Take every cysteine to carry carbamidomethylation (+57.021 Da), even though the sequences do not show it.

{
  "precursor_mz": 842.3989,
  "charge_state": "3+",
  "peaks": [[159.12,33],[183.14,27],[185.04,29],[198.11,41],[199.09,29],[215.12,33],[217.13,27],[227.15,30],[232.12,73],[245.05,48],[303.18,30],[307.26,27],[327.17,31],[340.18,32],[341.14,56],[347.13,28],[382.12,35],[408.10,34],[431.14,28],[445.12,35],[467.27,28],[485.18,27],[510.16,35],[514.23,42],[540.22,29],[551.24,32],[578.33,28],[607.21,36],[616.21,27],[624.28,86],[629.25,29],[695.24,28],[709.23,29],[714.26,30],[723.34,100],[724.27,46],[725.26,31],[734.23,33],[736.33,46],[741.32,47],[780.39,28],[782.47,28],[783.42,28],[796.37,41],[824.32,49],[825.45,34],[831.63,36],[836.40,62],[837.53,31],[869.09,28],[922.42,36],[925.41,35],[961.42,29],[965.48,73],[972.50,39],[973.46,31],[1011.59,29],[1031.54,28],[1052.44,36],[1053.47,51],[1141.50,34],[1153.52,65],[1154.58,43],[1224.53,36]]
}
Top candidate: GGTTTPFYFGETITSELVNYDGR (almost certain)
Modified residues: none | Calculated monoisotopic mass: 2524.1758 Da | Error: -0.4 ppm | Bonds covered: 10 of 22 | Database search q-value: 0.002 | Precursor neutral mass: 2524.175 Da | Order not shown by the fragments: G1-F9, G10-I13, G22-R23
What each peak is: 198.11 -> b3-H2O, 232.12 -> y2, 347.13 -> y3, 510.16 -> y4, 624.28 -> y5, 723.34 -> y6, 724.27 -> y6 iso1, 836.40 -> y7, 837.53 -> y7 iso1, 965.48 -> y8, 972.50 -> b9, 973.46 -> b9 iso1, 1052.44 -> y9, 1153.52 -> y10, 1154.58 -> y10 iso1

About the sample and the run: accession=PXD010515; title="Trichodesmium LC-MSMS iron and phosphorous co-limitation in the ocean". Sample origin: Trichodesmium erythraeum IMS101. Sample details: strain: IMS101. Peptides were produced with trypsin as the protease. MS used: Orbitrap Fusion. Fragments were measured at unit resolution, so match them within 0.5 m/z.